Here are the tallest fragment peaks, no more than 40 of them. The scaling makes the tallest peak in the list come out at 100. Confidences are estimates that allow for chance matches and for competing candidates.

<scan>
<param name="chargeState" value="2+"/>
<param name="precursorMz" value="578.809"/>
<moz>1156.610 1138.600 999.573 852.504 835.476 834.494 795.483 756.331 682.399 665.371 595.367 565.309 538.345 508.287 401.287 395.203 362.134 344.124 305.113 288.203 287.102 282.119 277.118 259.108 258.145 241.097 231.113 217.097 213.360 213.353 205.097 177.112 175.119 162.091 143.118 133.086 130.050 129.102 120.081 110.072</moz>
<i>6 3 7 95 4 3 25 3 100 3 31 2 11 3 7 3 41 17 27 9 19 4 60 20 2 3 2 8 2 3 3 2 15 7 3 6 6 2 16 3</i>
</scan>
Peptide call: [+42.0106]-DFGLSGHILR (0.80); or other (0.20)
Neutral mass: 1155.603 Da
Fragment ions: 110.072 = imm. H, 120.081 = imm. F, 130.050 = a1+, 175.119 = y1+, 205.097 = internal-FG, 258.145 = internal-GLS, 277.118 = a2+, 282.119 = internal-SGH, 287.102 = b2-H2O+, 288.203 = y2+, 305.113 = b2+, 344.124 = b3-H2O+, 362.134 = b3+, 395.203 = internal-LSGH, 401.287 = y3+, 538.345 = y4+, 595.367 = y5+, 665.371 = y6-NH3+, 682.399 = y6+, 756.331 = b7+, 795.483 = y7+, 834.494 = y8-H2O+, 835.476 = y8-NH3+, 852.504 = y8+, 999.573 = y9+, 1156.610 = parent+

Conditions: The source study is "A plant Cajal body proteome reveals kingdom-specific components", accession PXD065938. The analysed material came from Nicotiana benthamiana. Formaldehyde-fixed leaves; FANS then FAPS of CoilinA-GFP particles, ultracentrifugation; or TurboID biotin labelling with streptavidin enrichment. SDS-PAGE in-gel digestion, C18 StageTips; nanoLC-MS/MS on Exploris 480 (top20 HCD) or Q Exactive HF (top7). Conditions of this sample: material: leaf; extract: streptavidin-enriched biotinylated proteins; treatment: biotin labelling; method: Q Exactive HF, top7; pooled peak list. The proteins had been digested by trypsin. The peak lists were processed by MaxQuant, which moves fragments of known charge to their 1+ m/z.